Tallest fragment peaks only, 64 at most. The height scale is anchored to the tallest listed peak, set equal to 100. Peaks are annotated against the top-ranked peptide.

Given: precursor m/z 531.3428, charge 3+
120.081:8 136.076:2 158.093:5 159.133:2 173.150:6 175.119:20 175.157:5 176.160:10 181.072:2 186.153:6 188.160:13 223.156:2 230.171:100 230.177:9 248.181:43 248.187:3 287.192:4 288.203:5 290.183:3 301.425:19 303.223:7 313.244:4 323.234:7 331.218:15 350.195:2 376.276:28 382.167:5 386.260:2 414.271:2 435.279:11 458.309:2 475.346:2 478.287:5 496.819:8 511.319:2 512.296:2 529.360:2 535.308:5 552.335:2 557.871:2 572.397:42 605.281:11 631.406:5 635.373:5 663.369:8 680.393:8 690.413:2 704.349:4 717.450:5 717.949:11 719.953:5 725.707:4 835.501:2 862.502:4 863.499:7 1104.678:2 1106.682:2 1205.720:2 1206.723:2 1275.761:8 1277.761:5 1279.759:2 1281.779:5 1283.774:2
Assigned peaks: y1 +K(tmt) at 376.276, y2 +V at 475.346, y3 +P at 572.397, y5++ +QK(tmt) at 529.360, y6++ +G at 557.871, y7++ +F at 631.406, b1 +(tmt)-T at 331.218, b2 +F at 478.287, b3 +G at 535.308, b4 +Q at 663.369, a1 at 303.223, a4 at 635.373, internal FGQK(tmt) at 690.413, immonium F at 120.081, whole tag at 230.171
Call: (tmt)-TFGQK(tmt)PVK(tmt)
Confidence: near certain
Monoisotopic mass: 1591.0066 Da | Explained intensity: 44% | Backbone bonds with an ion: 7 of 7 | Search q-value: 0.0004 | Species: Mus musculus | Precursor neutral mass: 1591.007 Da | Order taken from the database: none

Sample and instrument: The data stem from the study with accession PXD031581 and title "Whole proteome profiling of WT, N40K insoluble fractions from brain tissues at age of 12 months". The biological material was derived from Mus musculus. Recorded for this sample: run type: fraction series; material: hippocampus; time: 12 months of age; extract: RIPA-insoluble fraction (8 M urea, 2% SDS); tmt mix: wild type and N40K transgenic; fraction: 33. Protease: trypsin. Data were collected with HCD fragmentation on Q Exactive HF.